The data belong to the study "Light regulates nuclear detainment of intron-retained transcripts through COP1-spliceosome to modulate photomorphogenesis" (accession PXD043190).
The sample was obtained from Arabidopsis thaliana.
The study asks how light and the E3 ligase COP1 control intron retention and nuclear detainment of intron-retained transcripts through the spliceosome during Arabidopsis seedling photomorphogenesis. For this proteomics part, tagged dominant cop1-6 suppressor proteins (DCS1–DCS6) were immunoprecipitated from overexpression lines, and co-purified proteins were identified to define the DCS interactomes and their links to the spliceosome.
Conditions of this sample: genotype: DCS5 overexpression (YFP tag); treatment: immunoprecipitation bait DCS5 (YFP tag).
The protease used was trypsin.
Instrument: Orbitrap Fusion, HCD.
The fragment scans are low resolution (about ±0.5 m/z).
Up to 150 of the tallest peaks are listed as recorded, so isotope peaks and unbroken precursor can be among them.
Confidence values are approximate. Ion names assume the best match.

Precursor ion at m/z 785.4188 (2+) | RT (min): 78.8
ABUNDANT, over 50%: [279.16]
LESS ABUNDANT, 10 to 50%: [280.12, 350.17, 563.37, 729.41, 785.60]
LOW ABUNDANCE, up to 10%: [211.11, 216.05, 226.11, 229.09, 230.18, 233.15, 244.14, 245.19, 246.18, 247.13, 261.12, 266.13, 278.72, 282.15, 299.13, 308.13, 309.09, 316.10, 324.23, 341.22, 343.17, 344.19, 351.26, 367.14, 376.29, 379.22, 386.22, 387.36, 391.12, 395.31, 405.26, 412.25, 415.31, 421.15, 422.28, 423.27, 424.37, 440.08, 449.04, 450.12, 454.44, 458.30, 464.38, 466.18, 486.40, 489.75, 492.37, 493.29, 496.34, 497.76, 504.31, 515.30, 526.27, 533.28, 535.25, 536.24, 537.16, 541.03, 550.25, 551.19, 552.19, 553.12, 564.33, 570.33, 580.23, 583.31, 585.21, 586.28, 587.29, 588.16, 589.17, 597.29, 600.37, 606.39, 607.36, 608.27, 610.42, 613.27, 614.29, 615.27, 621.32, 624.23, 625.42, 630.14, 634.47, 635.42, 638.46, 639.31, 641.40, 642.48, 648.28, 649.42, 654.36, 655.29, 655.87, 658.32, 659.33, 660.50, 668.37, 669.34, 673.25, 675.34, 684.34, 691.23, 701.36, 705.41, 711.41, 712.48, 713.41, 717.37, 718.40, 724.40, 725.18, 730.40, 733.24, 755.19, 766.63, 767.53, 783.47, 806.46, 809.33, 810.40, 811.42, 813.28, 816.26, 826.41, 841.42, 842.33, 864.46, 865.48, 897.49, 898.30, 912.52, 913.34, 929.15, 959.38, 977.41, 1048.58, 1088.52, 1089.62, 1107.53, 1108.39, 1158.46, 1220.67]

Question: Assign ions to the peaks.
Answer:
- 279.16: y2
- 729.41: b7
- 350.17: y3
- 244.14: b2
- 324.23: b3-NH3
- 897.49: b9
- 658.32: b6
- 730.40: b7 isotope
- 587.29: b5
- 341.22: b3
- 1107.53: b11
- 641.40: b6-NH3
- 898.30: b9 isotope
- 570.33: b5-NH3
- 659.33: b6 isotope
- 423.27: b4-NH3
- 412.25: a4
- 826.41: b8
- 226.11: b2-H2O
- 588.16: b5 isotope
- 912.52: y9
- 711.41: b7-H2O
- 1089.62: b11-H2O
- 1108.39: b11 isotope
- 642.48: b6-NH3 isotope
- 1220.67: b12

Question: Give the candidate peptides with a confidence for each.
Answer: NEPVFAAPAPIIAPY - very strong